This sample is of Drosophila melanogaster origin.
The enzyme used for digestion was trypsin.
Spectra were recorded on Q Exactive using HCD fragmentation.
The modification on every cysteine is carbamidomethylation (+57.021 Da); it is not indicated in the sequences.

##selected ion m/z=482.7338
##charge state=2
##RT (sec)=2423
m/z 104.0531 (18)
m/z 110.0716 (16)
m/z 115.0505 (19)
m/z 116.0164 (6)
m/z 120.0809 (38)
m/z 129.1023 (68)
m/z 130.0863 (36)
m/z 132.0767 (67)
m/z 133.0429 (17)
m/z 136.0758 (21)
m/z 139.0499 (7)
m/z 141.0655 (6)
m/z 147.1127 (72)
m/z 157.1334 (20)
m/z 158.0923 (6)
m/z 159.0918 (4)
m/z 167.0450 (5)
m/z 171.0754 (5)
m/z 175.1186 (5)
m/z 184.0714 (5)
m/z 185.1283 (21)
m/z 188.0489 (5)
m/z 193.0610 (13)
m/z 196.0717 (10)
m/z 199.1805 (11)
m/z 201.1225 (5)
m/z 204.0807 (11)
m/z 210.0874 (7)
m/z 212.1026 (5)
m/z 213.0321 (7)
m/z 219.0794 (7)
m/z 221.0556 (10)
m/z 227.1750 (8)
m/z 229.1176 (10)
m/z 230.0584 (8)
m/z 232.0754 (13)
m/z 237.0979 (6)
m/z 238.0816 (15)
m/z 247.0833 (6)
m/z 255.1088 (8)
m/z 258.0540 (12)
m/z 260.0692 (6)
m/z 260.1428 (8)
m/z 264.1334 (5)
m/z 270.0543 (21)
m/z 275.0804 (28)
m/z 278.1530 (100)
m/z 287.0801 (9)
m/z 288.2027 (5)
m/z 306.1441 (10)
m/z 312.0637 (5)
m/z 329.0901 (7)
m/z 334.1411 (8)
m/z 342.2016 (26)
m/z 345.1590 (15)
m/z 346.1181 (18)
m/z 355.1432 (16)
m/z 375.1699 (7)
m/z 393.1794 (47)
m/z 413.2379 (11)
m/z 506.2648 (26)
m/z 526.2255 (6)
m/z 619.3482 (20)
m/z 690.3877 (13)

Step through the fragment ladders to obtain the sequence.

The neutral mass calculated from the precursor m/z 482.7338 and charge 2+ is 963.453 Da.

With water plus a proton (19.018) as the starting point, the y ladder from the C-terminus reads:
y1 147.1127: +128.0949 = K
y2 278.1530: +131.0403 = M
y3 393.1794: +115.0264 = D
y4 506.2648: +113.0854 = L/I
y5 619.3482: +113.0834 = L/I
y6 690.3877: +71.0395 = A
Taking the last y ion from MH+ leaves 274.07 = perhaps C(+57.02) + N (order unknown)

The b ladder begins at 1.007 (a proton) and is read from the N-terminus:
b2 275.0804: +274.0731 = perhaps C(+57.02) + N (order unknown)
b3 346.1181: +71.0377 = A

From these steps alone: [gap 274.0731]ALLDMK. I and L are not distinguished.

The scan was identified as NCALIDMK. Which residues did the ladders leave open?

274.0731 Da is NC[Carbamidomethyl], whose residues add up to 274.074.
Calculated mass 963.452 Da; observed 963.453 Da.

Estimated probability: 99%
Assigned peaks: M immonium (104.0531); y1-H2O+ (129.1023); y1-NH3+ (130.0863); C(cam) immonium (133.0429); y1+ (147.1127); a2+ (247.0833); b2-NH3+ (258.0540); y2-H2O+ (260.1428); b2+ (275.0804); y2+ (278.1530); b3-NH3+ (329.0901); int. LID (342.2016); int. CAL (345.1590); b3+ (346.1181); y3-H2O+ (375.1699); y3+ (393.1794); int. ALID (413.2379); y4+ (506.2648); y5+ (619.3482); y6+ (690.3877)